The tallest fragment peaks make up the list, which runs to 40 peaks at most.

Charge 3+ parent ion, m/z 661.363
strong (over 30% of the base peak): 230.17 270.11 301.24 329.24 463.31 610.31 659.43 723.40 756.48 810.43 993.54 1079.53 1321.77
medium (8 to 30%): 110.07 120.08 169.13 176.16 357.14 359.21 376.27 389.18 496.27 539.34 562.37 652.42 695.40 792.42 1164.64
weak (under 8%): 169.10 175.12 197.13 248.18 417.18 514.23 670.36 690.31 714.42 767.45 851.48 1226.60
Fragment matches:
- y1 +K[TMT6plex], 376.27
- y2 +S, 463.31
- y3 +V, 562.37
- y4 +P, 659.43
- y5 +P, 756.48
- b1 +[TMT6plex]-E, 359.21
- b2 +H, 496.27
- b3 +N, 610.31
- b4 +I, 723.40
- b5 +S, 810.43
- b8 +PGD, 1079.53
- b9 +F, 1226.60
- b5-18, 792.42
- a4, 695.40
- internal-PV-28, 169.13
- internal-PV, 197.13
- internal-PGD, 270.11
- internal-SPGD, 357.14
- internal-PGDF, 417.18
- internal-PGDFP, 514.23
- imm. H, 110.07
- imm. F, 120.08
- intact tag, 230.17
Best candidate: [TMT6plex]-EHNISPGDFPPVSK[TMT6plex] - 0.99
Modified residues: a TMT 6/10/11-plex tag on the N-terminus and a TMT 6/10/11-plex tag on K14
Explained intensity: 70%
Precursor neutral mass: 1981.067 Da
Residues whose order the peaks leave open: P6-D8

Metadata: Sample species: Nematostella vectensis. The sample: material: decellularized mesoglea (extracellular matrix). Enzymatic digestion was performed using trypsin. Note that the instrument was Q Exactive.